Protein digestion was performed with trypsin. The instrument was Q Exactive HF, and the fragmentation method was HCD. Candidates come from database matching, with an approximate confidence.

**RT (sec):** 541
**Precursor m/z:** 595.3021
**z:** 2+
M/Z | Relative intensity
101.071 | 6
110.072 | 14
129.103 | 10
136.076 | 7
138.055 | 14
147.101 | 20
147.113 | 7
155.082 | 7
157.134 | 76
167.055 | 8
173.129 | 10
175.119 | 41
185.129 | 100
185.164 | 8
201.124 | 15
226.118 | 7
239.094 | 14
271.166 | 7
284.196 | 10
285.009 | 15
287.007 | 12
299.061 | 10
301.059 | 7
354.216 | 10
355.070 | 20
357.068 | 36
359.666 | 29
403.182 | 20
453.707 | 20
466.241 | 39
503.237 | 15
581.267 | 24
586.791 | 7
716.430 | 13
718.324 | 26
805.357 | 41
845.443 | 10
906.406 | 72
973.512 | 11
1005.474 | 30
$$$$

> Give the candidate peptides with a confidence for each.
#1 ALVTSHDYQR - 0.99

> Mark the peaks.
175.119: y1
466.241: y3
581.267: y4
718.324: y5
359.666: y5 2+
805.357: y6
403.182: y6 2+
906.406: y7
453.707: y7 2+
1005.474: y8
503.237: y8 2+
185.129: b2
284.196: b3
157.134: a2
586.791: precursor-NH3 2+
173.129: int(VT-CO)
201.124: int(VT)
101.071: immonium Q
110.072: immonium H
136.076: immonium Y